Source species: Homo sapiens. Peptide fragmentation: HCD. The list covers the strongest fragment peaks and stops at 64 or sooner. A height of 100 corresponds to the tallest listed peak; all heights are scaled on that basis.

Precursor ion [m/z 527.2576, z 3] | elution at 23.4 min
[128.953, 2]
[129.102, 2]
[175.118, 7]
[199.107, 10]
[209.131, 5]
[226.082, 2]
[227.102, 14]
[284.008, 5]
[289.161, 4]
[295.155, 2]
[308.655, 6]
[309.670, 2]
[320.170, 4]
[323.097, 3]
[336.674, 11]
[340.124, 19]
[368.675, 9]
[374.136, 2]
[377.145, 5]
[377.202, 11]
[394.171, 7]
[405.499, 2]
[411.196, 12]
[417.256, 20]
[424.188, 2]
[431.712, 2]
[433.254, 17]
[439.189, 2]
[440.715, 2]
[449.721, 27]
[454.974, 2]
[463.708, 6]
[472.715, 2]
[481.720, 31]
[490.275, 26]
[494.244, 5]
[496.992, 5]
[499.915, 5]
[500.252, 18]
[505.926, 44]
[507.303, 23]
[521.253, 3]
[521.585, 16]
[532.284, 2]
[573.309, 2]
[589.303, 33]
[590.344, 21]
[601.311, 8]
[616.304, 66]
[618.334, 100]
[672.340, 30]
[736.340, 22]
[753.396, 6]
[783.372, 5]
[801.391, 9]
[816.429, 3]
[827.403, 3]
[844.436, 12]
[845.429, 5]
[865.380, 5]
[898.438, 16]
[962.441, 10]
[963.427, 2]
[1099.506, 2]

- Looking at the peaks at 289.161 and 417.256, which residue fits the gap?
  Peak-to-peak difference 128.095; matches lysine (K), residue mass 128.095.

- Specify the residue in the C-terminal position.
  R, arginine.

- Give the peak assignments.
  175.118 -> y1 +R, 289.161 -> y2 +N, 417.256 -> y3 +K, 209.131 -> y3++, 532.284 -> y4 +D, 589.303 -> y5 +G, 295.155 -> y5++, 736.340 -> y6 +M[+15.9949], 368.675 -> y6++, 865.380 -> y7 +E, 962.441 -> y8 +P, 481.720 -> y8++, 320.170 -> b2 +RY, 433.254 -> b3 +L, 490.275 -> b4 +G, 618.334 -> b5 +Q, 309.670 -> b5++, 844.436 -> b7 +PE, 672.340 -> y6-CH4SO, 336.674 -> y6-CH4SO++, 424.188 -> y7-H2O++, 898.438 -> y8-CH4SO, 449.721 -> y8-CH4SO++, 472.715 -> y8-H2O++, 601.311 -> b5-NH3, 827.403 -> b7-NH3, 1099.506 -> b10-CH4SO, 816.429 -> a7, 505.926 -> parent-CH4SO+++, 521.253 -> parent-H2O+++, 521.585 -> parent-NH3+++, 199.107 -> int(PE-CO), 227.102 -> int(PE), 374.136 -> int(PEM[+15.9949])

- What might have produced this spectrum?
  RYLGQPEM[+15.9949]GDKNR (99%)

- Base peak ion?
  The peak at m/z 618.334 is b5: the first 5 residues (RYLGQ), charge 1+.

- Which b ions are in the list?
  b2, b3, b4, b5 and b7.

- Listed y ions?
  y1, y2, y3, y4, y5, y6, y7 and y8.

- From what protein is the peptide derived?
  Mediator of RNA polymerase II transcription subunit 18 (MED18, Q9BUE0), residues 86 to 98.